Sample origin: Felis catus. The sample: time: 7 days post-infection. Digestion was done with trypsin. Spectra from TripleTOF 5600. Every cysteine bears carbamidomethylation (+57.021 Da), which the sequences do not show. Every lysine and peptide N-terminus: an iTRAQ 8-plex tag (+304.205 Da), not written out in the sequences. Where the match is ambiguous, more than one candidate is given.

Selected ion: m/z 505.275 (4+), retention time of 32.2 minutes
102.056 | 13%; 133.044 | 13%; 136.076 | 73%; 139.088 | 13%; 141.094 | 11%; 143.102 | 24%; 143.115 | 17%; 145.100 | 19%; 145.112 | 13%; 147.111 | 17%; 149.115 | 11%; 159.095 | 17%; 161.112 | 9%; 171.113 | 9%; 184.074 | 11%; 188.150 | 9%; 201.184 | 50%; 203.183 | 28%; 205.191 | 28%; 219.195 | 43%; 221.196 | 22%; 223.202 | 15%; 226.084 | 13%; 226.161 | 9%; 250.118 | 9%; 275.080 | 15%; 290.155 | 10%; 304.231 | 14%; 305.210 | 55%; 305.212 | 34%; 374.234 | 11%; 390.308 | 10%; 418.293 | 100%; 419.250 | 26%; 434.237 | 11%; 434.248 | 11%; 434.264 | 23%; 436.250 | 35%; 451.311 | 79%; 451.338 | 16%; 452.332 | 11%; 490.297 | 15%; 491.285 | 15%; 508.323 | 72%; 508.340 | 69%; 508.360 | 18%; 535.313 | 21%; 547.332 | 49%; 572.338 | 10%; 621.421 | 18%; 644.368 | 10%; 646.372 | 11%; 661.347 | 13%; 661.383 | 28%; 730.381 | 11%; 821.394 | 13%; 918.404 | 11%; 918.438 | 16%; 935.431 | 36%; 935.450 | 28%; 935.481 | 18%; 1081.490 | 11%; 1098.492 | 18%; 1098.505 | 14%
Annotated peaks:
ion	m/z
imm. C(cam)	133.044
imm. Y	136.076
y1++	226.161
intact tag	305.210
a1	390.308
b1	418.293
y1	451.311
y2	508.340
b2	547.332
y3	621.421
b3-NH3	644.368
b3	661.383
b4	821.394
b5-NH3	918.438
b5	935.450
b6-NH3	1081.490
b6	1098.505
First choice: LENCNYAVELGK
ID confidence: favoured, 65%
Other contenders: IENCNYAVELGK (outside chance, 30%)
The sequence fits with Ile and with Leu.
Neutral mass: 2017.071 Da